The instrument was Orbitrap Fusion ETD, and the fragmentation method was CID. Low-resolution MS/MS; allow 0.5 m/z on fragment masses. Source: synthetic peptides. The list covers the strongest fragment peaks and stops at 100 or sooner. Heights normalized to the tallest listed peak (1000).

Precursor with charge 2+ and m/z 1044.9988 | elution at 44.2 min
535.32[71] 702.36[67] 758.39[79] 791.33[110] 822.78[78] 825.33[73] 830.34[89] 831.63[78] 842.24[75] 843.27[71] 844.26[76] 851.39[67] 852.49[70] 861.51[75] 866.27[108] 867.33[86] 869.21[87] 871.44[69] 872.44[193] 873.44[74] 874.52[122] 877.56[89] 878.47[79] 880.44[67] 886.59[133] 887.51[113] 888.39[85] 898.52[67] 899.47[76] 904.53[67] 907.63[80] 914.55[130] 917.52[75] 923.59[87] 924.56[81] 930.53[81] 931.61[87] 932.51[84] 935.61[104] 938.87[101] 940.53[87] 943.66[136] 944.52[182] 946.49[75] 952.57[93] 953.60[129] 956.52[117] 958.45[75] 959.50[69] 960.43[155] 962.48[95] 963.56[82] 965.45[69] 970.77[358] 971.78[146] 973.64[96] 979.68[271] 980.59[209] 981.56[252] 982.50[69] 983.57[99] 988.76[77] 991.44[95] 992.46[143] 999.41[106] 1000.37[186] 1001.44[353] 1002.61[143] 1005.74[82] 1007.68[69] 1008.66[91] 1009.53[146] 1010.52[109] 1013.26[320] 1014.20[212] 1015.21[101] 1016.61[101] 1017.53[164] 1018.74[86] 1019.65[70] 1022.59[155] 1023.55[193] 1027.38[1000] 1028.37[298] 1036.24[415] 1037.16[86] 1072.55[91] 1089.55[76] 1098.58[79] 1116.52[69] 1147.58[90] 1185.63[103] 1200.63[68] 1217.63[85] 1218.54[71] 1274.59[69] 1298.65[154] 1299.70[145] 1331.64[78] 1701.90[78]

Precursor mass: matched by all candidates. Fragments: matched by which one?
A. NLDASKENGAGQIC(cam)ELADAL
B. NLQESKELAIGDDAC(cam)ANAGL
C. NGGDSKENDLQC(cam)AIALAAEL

Candidate A.

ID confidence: 0.99
Peak annotations: 1036.24 = prec-18^2+; 872.44 = b8; 1000.37 = b10; 1298.65 = b13; 1299.70 = b13 isotope; 886.59 = b17^2+ or y8-18; 791.33 = y7; 1185.63 = b12; 1072.55 = y10-17; 931.61 = y18^2+; 1217.63 = y12; 758.39 = b7; 1331.64 = y13; 1089.55 = y10; 873.44 = b8 isotope; 1218.54 = y12 isotope; 1200.63 = y12-17; 904.53 = y8